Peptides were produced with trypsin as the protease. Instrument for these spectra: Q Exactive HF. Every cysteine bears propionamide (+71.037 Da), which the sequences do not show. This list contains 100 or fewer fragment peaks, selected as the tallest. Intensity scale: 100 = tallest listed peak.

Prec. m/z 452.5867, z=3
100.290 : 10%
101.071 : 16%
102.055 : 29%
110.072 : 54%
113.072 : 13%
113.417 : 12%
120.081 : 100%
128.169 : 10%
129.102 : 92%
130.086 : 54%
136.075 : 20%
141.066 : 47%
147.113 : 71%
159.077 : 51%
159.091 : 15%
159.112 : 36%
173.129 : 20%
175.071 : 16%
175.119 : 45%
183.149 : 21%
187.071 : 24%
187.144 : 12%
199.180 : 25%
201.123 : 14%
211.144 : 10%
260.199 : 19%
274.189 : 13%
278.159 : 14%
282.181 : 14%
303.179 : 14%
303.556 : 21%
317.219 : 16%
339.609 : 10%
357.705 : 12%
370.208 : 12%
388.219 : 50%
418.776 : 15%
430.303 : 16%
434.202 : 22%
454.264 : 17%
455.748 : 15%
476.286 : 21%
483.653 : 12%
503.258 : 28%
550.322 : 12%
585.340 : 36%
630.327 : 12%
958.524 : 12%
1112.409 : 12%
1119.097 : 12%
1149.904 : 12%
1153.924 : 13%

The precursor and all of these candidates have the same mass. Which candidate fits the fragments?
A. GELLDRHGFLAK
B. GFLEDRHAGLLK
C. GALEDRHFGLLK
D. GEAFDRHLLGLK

The peptide is GEAFDRHLLGLK (D).

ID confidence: 0.99
Labelled peaks: imm E (102.055); imm H (110.072); imm F (120.081); y1-H2O+ (129.102); y1-NH3+ (130.086); y1+ (147.113); a2+ (159.077); y3++ (159.112); b2+ (187.071); y2+ (260.199); y3+ (317.219); y7++ (418.776); y4+ (430.303); y8++ (476.286); y10++ (585.340)